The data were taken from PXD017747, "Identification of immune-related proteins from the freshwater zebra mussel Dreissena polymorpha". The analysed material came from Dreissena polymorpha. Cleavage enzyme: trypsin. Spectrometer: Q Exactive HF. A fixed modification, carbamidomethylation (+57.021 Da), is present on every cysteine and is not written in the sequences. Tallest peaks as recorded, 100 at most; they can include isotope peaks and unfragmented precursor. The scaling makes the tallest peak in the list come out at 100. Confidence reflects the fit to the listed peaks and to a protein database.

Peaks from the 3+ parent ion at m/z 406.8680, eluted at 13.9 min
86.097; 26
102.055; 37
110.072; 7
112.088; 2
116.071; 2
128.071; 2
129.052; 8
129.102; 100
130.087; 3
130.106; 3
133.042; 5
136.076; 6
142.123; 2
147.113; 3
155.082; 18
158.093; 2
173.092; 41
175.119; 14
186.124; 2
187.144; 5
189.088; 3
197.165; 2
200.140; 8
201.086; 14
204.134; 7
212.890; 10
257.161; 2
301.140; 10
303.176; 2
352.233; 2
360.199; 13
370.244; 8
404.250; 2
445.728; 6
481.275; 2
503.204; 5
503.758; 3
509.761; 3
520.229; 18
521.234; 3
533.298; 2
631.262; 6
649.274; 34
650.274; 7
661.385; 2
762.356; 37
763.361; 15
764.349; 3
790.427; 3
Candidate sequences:
1. AEGAKLECGGAR	99%
Calculated mass: 1217.5823 Da
Mass error: -0.1 ppm
Residues whose order the peaks leave open: A1-E2, G3-A4, G10-A11
Fragment assignments: Imm-L/I 86.10; Imm-E 102.06; Imm-R-NH3 112.09; Imm-C(cam) 133.04; y1-NH3 158.09; a2 173.09; y1 175.12; internal AK 200.14; b2 201.09; internal GAK 257.16; y3 303.18; y4 360.20; internal GAKL 370.24; y8(2+) 445.73; y5-NH3 503.20; y10(2+) 509.76; y5 520.23; y5+i 521.23; y6-H2O 631.26; y6 649.27; y6+i 650.27; y7 762.36; y7+i 763.36